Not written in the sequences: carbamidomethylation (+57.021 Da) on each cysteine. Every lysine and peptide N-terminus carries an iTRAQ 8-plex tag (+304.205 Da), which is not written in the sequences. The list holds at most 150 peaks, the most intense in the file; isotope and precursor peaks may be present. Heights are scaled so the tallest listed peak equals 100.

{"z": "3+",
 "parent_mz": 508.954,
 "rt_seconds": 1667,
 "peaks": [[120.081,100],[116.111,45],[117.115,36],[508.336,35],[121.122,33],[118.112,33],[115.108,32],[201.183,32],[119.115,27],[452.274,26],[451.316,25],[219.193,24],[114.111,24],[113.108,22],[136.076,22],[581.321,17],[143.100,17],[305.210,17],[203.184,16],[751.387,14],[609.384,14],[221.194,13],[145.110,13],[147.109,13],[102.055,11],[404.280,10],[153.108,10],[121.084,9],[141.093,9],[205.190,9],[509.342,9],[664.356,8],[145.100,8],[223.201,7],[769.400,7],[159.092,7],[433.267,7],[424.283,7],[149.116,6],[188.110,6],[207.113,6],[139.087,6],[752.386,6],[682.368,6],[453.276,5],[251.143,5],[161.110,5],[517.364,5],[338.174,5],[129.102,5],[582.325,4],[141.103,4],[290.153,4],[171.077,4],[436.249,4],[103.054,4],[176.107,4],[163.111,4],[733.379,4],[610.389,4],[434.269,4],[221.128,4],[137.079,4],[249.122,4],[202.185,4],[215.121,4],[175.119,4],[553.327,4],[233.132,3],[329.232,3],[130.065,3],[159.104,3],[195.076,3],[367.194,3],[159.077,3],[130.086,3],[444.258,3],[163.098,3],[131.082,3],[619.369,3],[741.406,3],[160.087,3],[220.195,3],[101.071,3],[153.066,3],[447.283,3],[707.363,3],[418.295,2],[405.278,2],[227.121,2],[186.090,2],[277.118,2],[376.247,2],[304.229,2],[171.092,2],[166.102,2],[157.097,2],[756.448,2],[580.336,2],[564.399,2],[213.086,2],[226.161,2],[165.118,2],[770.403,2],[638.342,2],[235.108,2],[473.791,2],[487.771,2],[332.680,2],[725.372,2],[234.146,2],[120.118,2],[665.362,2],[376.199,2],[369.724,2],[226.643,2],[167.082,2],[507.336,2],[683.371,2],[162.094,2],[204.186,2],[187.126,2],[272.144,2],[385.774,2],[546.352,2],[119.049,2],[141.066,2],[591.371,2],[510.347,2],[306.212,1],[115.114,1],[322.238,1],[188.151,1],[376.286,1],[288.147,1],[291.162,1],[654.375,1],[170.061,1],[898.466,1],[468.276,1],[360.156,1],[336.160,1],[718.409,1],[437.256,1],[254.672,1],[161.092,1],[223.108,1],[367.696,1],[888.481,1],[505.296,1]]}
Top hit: FETSFTGK
How sure: near certain, 99%
Modified residues: only the fixed ones
Elemental formula: C56[13C]14H109N15[15N]2O20
Calculated monoisotopic mass: 1523.8445 Da
Explained intensity: 39%
Backbone bonds with an ion: 6 of 7
Protein match: Porin type major outer membrane protein (MAE_27990, B0JJH9)
Organism: Microcystis aeruginosa
Precursor neutral mass: 1523.840 Da
What each peak is:
102.055  immonium E
113.108  tag reporter
114.111  tag reporter
115.108  tag reporter
115.114  tag reporter
116.111  tag reporter
117.115  tag reporter
118.112  tag reporter
119.115  tag reporter
120.118  tag reporter
121.122  tag reporter
226.161  y1++
254.672  y2++
305.210  tag ion
306.212  tag ion 13C
369.724  y4-H2O++
424.283  a1
451.316  y1
553.327  a2
581.321  b2
582.325  b2 13C
591.371  y3-H2O
609.384  y3
610.389  y3 13C
654.375  a3
664.356  b3-H2O
665.362  b3-H2O 13C
682.368  b3
683.371  b3 13C
741.406  a4
751.387  b4-H2O
752.386  b4-H2O 13C
756.448  y4
769.400  b4
770.403  b4 13C

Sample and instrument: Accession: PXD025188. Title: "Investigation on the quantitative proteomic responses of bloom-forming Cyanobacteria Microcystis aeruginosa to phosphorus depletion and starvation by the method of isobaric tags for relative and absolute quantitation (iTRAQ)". organism=Microcystis aeruginosa. Conditions of this sample: strain: FACHB-905; material: cells; medium: BG-11 with varied phosphorus; time: 7 days; mixed conditions: phosphorus 5.4 mg/L (2 replicates), 0.054 mg/L (3 replicates), 0 mg/L (3 replicates); fraction: SCX fraction 8. Digestion of the proteins employed trypsin. Acquisition details: instrument Q Exactive HF, fragmentation HCD.